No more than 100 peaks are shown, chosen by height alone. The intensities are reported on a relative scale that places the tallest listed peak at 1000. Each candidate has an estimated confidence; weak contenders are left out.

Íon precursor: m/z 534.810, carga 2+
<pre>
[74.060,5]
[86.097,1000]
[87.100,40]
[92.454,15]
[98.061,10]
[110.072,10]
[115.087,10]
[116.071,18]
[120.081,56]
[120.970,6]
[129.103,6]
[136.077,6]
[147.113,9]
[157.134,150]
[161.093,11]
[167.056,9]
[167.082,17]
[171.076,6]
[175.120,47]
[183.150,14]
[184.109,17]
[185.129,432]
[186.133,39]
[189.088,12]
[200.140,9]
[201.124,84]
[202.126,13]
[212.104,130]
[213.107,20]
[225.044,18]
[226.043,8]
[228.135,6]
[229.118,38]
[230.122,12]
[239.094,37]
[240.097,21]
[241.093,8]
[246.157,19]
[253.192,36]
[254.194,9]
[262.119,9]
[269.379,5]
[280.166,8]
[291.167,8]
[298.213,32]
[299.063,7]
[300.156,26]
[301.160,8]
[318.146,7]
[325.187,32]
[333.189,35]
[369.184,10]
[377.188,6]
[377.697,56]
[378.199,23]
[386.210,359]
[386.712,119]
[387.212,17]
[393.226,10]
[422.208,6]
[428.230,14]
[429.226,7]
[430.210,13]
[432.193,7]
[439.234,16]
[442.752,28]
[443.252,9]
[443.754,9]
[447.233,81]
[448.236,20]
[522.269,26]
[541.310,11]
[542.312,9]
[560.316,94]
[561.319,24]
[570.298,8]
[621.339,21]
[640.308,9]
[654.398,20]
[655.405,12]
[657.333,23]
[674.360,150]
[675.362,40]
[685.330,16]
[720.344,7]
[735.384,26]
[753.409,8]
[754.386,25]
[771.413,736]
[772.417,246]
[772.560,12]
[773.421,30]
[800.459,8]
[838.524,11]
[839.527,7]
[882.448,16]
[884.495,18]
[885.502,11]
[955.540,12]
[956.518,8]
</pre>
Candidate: LAIPNINSAR (prob. 99%)
Intensity explained: 83%
Identified fragments: 175.120: y1, 246.157: y2, 333.189: y3, 447.233: y4, 560.316: y5, 674.360: y6, 771.413: y7, 386.210: y7^2, 884.495: y8, 442.752: y8^2, 955.540: y9, 185.129: b2, 298.213: b3, 429.226: y4-18, 430.210: y4-17, 657.333: y6-17, 753.409: y7-18, 754.386: y7-17, 377.697: y7-17^2, 157.134: a2, 184.109: internal PN-28, 200.140: internal NI-28, 212.104: internal PN, 228.135: internal NI, 325.187: internal IPN, 439.234: internal PNIN, 86.097: imm. L/I, 87.100: imm. L/I isotope, 186.133: b2 isotope, 213.107: internal PN isotope, 378.199: y7-17^2 isotope, 386.712: y7^2 isotope, 387.212: y7^2 2nd isotope, 443.252: y8^2 isotope, 443.754: y8^2 2nd isotope, 448.236: y4 isotope, 561.319: y5 isotope, 675.362: y6 isotope, 772.417: y7 isotope, 773.421: y7 2nd isotope, 885.502: y8 isotope
Likely co-fragmented peptide: STFNVEFAR (2+, m/z 535.77): 189.088: b2, 393.226: y3, 522.269: y4, 621.339: y5, 735.384: y6, 882.448: y7

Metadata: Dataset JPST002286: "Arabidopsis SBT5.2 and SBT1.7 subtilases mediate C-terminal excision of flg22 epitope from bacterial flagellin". Proteolytic enzyme: trypsin. Peptides were fragmented with HCD and the spectra were recorded on Q Exactive.